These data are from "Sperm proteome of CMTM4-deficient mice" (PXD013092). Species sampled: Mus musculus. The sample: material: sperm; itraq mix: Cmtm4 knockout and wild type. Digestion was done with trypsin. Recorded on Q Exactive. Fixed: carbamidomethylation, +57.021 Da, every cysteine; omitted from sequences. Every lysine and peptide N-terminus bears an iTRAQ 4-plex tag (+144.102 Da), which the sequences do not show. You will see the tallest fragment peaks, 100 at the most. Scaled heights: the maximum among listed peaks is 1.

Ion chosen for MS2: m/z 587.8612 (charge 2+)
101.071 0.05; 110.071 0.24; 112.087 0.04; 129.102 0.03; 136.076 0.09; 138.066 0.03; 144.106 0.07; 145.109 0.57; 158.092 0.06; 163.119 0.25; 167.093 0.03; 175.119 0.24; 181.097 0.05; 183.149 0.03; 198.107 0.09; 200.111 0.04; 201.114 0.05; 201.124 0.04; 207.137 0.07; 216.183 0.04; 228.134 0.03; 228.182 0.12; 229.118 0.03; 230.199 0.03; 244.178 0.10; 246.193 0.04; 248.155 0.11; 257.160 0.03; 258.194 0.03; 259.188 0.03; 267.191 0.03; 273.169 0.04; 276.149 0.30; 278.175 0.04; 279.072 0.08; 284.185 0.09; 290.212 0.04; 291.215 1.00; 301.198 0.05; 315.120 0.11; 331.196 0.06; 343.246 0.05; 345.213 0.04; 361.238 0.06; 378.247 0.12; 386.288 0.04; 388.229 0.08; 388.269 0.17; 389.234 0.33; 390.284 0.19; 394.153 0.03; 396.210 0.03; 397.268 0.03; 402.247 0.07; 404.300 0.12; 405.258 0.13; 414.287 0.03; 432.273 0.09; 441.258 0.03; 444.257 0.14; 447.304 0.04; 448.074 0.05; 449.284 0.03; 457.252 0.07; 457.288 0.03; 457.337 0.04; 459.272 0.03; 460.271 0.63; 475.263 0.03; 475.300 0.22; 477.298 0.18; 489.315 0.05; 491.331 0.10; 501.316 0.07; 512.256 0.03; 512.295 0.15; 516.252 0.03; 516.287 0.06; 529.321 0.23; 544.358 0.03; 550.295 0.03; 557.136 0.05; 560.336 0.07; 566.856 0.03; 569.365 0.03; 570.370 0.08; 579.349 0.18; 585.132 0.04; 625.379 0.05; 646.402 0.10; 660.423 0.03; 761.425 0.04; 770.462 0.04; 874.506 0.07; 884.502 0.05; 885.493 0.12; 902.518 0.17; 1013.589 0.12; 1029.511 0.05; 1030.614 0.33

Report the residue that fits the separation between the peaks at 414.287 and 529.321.
Gap: 115.034 | Match: aspartate (D) | Residue mass: 115.027

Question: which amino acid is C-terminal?
Lysine (K)

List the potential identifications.
RLDIQNK
Match confidence: near certain

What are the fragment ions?
y1 +K at 291.22, y2 +N at 405.26, y4 +IQ at 646.40, y5 +D at 761.43, y6 +L at 874.51, b2 +RL at 414.29, b3 +D at 529.32, b5 +IQ at 770.46, b6 +N at 884.50, y2-NH3 at 388.23, y3-NH3 at 516.29, b2-NH3 at 397.27, b3-NH3 at 512.30, b4-NH3 at 625.38, prec-NH3 2+ at 579.35, Q immonium at 101.07, R-NH3 immonium at 112.09, cleaved tag at 145.11